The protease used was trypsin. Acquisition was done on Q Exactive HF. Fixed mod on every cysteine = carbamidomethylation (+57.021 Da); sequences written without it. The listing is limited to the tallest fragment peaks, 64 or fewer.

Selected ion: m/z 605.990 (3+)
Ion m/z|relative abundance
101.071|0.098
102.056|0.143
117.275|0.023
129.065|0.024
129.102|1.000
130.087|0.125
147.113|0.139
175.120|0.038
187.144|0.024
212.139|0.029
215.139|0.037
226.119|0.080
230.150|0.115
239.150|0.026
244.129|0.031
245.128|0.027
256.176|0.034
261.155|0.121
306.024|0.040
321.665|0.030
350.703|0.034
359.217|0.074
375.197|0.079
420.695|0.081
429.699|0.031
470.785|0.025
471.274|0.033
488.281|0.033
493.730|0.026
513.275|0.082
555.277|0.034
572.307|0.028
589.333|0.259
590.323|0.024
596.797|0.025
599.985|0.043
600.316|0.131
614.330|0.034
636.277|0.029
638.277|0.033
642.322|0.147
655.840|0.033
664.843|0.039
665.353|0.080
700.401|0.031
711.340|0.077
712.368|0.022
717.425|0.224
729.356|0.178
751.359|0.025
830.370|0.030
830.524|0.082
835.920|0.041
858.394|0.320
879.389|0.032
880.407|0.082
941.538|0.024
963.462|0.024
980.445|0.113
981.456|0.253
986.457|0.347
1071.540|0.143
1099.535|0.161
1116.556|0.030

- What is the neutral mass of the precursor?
  It comes to 1814.948 Da, via (m/z − 1.00728) × 3.

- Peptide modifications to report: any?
  No modifications to list.

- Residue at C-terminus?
  K, lysine.

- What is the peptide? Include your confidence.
  VRQEESEQIKTLNNK [99%]

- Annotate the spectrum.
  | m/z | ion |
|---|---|
| 101.07 | immonium Q |
| 102.06 | immonium E |
| 129.10 | y1-H2O |
| 130.09 | y1-NH3 |
| 147.11 | y1 |
| 187.14 | TL-CO internal |
| 212.14 | KT-H2O internal |
| 215.14 | TL internal |
| 230.15 | KT internal |
| 239.15 | b2-NH3 |
| 244.13 | y2-NH3 |
| 256.18 | b2 |
| 261.16 | y2 |
| 321.67 | b5 2+ |
| 350.70 | y6-NH3 2+ |
| 359.22 | y6 2+ |
| 375.20 | y3 |
| 420.70 | b7-H2O 2+ |
| 429.70 | b7 2+ |
| 470.79 | y8-H2O 2+ |
| 471.27 | y8-NH3 2+ |
| 488.28 | y4 |
| 493.73 | b8 2+ |
| 513.28 | b4 |
| 572.31 | y5-NH3 |
| 589.33 | y5 |
| 599.99 | precursor-H2O 3+ |
| 600.32 | precursor-NH3 3+ |
| 614.33 | b10 2+ |
| 642.32 | b5 |
| 655.84 | b11-H2O 2+ |
| 664.84 | b11 2+ |
| 700.40 | y6-NH3 |
| 711.34 | b6-H2O |
| 712.37 | b12-H2O 2+ |
| 717.43 | y6 |
| 729.36 | b6 |
| 830.52 | y7 |
| 858.39 | b7 |
| 941.54 | y8-NH3 |
| 986.46 | b8 |
| 1071.54 | a9 |
| 1099.54 | b9 |

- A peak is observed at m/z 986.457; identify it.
  m/z: 986.457 | Ion: b8 | Description: the first 8 residues (VRQEESEQ), charge 1+

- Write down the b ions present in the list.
  b2, b4, b5, b6, b7, b8, b9, b10 and b11.

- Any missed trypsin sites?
  Cleavage was missed after R2 and K10, for a total of 2.